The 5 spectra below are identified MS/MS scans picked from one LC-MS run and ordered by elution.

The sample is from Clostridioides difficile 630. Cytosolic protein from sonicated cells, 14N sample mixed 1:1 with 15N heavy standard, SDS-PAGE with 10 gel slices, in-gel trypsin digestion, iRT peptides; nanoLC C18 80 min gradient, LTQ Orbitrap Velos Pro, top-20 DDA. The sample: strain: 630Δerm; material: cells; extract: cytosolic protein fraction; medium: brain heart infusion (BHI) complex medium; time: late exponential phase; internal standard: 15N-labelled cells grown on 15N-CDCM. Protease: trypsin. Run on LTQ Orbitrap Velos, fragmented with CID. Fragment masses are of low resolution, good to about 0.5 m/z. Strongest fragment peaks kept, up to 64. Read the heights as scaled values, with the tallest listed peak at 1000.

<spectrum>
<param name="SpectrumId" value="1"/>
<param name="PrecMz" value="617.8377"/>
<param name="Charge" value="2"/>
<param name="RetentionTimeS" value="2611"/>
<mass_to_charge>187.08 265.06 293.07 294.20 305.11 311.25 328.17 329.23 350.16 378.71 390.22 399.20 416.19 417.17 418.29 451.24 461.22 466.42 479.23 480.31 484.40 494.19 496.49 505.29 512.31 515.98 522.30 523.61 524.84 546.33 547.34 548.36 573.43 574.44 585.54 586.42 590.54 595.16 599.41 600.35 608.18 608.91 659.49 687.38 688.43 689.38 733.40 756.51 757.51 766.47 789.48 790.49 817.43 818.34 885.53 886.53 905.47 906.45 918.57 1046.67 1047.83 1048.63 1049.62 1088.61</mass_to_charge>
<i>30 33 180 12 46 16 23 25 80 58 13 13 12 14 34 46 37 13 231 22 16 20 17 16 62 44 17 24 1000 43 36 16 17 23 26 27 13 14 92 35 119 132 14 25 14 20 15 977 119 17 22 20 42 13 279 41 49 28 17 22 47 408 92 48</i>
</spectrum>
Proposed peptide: SVYEPLQTGIK (confident, 99%)
Explained intensity: 75%
Protein: ATP synthase subunit alpha (atpA, Q180W8)
Species: Clostridioides difficile
Fragment annotation: 418.29 (y4), 546.33 (y5), 756.51 (y7), 378.71 (y7++), 885.53 (y8), 1048.63 (y9), 524.84 (y9++), 574.44 (y10++), 187.08 (b2), 350.16 (b3), 479.23 (b4), 689.38 (b6), 817.43 (b7), 1088.61 (b10), 461.22 (b4-H2O), 451.24 (a4), 789.48 (a7), 608.91 (prec-H2O++), 480.31 (b4 isotope), 757.51 (y7 isotope), 818.34 (b7 isotope), 886.53 (y8 isotope), 1049.62 (y9 isotope)

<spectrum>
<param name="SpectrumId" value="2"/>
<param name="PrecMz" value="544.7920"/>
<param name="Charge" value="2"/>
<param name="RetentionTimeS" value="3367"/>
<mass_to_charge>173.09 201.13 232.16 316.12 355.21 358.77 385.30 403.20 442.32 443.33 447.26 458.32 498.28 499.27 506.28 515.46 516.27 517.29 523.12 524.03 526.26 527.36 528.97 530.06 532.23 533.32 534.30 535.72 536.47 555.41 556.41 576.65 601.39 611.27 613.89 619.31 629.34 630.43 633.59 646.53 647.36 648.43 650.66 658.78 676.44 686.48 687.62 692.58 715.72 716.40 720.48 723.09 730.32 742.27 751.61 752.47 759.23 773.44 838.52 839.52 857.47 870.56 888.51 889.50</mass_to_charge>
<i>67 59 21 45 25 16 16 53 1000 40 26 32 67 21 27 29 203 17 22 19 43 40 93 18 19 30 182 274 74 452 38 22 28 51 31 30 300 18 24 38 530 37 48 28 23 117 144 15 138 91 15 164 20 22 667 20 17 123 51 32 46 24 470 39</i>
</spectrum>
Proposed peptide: SIDSMIPIGR (confident, 99%)
Explained intensity: 66%
Protein: ATP synthase subunit alpha (atpA, Q180W8)
Species: Clostridioides difficile
Fragment annotation: 232.16 (y2), 442.32 (y4), 555.41 (y5), 686.48 (y6), 773.44 (y7), 888.51 (y8), 201.13 (b2), 316.12 (b3), 403.20 (b4), 534.30 (b5), 647.36 (b6), 857.47 (b8), 870.56 (y8-H2O), 516.27 (b5-H2O), 629.34 (b6-H2O), 173.09 (a2), 506.28 (a5), 619.31 (a6), 716.40 (a7), 535.72 (prec-H2O++), 443.33 (y4 isotope), 517.29 (b5-H2O isotope), 556.41 (y5 isotope), 630.43 (b6-H2O isotope), 648.43 (b6 isotope), 889.50 (y8 isotope)

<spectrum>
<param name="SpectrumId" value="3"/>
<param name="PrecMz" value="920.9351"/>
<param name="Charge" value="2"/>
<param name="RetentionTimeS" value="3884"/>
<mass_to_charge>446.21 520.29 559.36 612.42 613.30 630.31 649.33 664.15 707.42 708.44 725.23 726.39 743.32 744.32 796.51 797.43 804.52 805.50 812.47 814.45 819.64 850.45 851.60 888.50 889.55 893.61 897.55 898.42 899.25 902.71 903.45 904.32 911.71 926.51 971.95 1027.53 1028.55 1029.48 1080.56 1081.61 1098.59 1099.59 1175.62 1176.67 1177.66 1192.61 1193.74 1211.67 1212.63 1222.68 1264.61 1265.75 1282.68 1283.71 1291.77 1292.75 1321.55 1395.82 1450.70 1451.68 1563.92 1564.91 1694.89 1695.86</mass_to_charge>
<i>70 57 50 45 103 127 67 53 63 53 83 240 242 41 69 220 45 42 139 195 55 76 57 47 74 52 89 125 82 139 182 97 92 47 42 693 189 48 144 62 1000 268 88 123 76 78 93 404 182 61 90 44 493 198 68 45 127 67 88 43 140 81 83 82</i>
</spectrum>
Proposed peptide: NSDEIALATNYEEIMK (confident, 99%)
Explained intensity: 75%
Protein: Peptidase, M19 family (CD630_35700, Q181H2)
Species: Clostridioides difficile
Fragment annotation: 520.29 (y4), 649.33 (y5), 812.47 (y6), 926.51 (y7), 1027.53 (y8), 1098.59 (y9), 1211.67 (y10), 1282.68 (y11), 1395.82 (y12), 446.21 (b4), 559.36 (b5), 630.31 (b6), 743.32 (b7), 814.45 (b8), 1192.61 (b11), 1321.55 (b12), 1450.70 (b13), 1694.89 (b15), 1080.56 (y9-H2O), 1264.61 (y11-H2O), 612.42 (b6-H2O), 613.30 (b6-NH3), 726.39 (b7-NH3), 796.51 (b8-H2O), 797.43 (b8-NH3), 897.55 (b9-H2O), 898.42 (b9-NH3), 1175.62 (b11-NH3), 744.32 (b7 isotope), 899.25 (b9-NH3 isotope), 1028.55 (y8 isotope), 1099.59 (y9 isotope), 1212.63 (y10 isotope), 1283.71 (y11 isotope), 1451.68 (b13 isotope), 1695.86 (b15 isotope)

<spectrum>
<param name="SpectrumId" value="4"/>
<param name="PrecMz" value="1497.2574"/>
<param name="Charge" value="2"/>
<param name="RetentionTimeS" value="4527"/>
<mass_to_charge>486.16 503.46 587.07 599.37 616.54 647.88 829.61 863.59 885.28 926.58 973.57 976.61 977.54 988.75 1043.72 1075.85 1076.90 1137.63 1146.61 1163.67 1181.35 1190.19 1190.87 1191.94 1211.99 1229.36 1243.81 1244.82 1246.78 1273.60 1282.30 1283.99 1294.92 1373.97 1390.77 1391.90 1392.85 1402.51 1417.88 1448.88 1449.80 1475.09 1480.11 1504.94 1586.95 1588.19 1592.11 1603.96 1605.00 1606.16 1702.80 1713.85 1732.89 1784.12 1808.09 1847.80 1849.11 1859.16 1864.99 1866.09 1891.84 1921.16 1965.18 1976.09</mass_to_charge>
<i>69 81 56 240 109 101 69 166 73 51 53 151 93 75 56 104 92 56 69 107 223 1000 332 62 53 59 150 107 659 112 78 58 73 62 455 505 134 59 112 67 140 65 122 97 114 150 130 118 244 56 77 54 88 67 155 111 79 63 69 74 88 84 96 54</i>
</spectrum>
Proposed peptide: ANFVAIPTSAGTGSEVTPFAVITDQDTGVK (probable, 90%)
Explained intensity: 23%
Protein: Aldehyde-alcohol dehydrogenase (adhE1, Q184F6)
Species: Clostridioides difficile
Fragment annotation: 863.59 (y8), 976.61 (y9), 1075.85 (y10), 1146.61 (y11), 1390.77 (y13), 1965.18 (y19), 503.46 (b5), 616.54 (b6), 1603.96 (b17), 1847.80 (b19), 1373.97 (y13-NH3), 599.37 (b6-NH3), 1586.95 (b17-NH3), 977.54 (y9 isotope)

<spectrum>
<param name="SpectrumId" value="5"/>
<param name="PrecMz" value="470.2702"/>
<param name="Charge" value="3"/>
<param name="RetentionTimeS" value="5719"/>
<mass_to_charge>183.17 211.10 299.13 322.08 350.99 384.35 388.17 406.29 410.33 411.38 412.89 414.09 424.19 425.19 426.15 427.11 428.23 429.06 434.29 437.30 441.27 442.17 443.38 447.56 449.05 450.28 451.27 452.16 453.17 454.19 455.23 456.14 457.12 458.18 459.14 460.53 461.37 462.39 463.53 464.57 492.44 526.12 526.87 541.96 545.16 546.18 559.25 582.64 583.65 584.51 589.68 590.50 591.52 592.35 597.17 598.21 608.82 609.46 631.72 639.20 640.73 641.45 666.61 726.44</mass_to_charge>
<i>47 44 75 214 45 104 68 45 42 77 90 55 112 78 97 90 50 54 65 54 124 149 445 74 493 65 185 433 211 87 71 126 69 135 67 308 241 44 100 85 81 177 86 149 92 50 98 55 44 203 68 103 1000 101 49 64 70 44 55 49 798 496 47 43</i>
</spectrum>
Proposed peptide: KVVVTGVEM(ox)FRK (confident, 98%)
Explained intensity: 29%
Protein: Elongation factor Tu (tuf1, Q18CE4)
Species: Clostridioides difficile
Fragment annotation: 597.17 (y4), 726.44 (y5), 442.17 (y7++), 492.44 (y8++), 541.96 (y9++), 591.52 (y10++), 640.73 (y11++), 426.15 (b4), 584.51 (b6), 211.10 (b2-NH3)